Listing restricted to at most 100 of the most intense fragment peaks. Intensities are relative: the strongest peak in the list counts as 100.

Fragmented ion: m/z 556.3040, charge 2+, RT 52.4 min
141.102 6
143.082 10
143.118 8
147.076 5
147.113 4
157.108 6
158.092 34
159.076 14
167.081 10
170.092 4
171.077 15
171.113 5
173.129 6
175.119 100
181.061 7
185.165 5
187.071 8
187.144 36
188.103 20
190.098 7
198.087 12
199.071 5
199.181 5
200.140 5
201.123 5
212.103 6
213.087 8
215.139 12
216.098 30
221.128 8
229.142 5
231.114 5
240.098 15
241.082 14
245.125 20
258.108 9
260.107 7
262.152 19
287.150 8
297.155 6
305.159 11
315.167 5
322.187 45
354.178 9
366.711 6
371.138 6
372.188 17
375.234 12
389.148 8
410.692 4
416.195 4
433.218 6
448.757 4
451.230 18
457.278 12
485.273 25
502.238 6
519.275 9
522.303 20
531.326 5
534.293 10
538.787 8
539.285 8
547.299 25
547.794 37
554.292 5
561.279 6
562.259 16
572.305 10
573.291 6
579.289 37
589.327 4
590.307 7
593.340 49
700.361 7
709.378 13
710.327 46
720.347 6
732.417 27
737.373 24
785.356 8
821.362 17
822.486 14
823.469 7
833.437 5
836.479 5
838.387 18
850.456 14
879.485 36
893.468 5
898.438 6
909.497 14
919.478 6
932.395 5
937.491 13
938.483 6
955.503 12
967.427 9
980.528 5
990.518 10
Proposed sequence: NTFRAFISR (99%)
Calculated monoisotopic mass: 1110.5934 Da
Precursor mass error: +0.0 ppm
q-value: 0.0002
Source protein: Vanin 2 (VNN1, A0A5F5Q314)
Residues: 335-343
Taxon: Equus caballus
Ion assignments:
175.119 → y1+
262.152 → y2+
375.234 → y3+
522.303 → y4+
593.340 → y5+
448.757 → y7++
216.098 → b2+
590.307 → b5+
737.373 → b6+
850.456 → b7+
937.491 → b8+
157.108 → y1-H2O+
158.092 → y1-NH3+
245.125 → y2-NH3+
732.417 → y6-NH3+
366.711 → y6-NH3++
879.485 → y7-NH3+
980.528 → y8-NH3+
198.087 → b2-H2O+
199.071 → b2-NH3+
502.238 → b4-NH3+
720.347 → b6-NH3+
833.437 → b7-NH3+
919.478 → b8-H2O+
188.103 → a2+
709.378 → a6+
909.497 → a8+
547.299 → parent-H2O++
547.794 → parent-NH3++
173.129 → internal IS-CO
201.123 → internal IS
Likely interfering peptide: DAKGISQEQMQEFR (3+), giving b2+ 187.071, b3+ 315.167, y2+ 322.187, b4+ 372.188, y3+ 451.230, b5+ 485.273, b6+ 572.305, y4+ 579.289, b7+ 700.361, y5+ 710.327, y6+ 838.387, y7+ 967.427

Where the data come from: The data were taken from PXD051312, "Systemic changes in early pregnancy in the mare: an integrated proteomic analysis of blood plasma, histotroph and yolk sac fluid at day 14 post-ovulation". The sample was prepared from Equus caballus. Digestion was done with trypsin. Fragmented by HCD.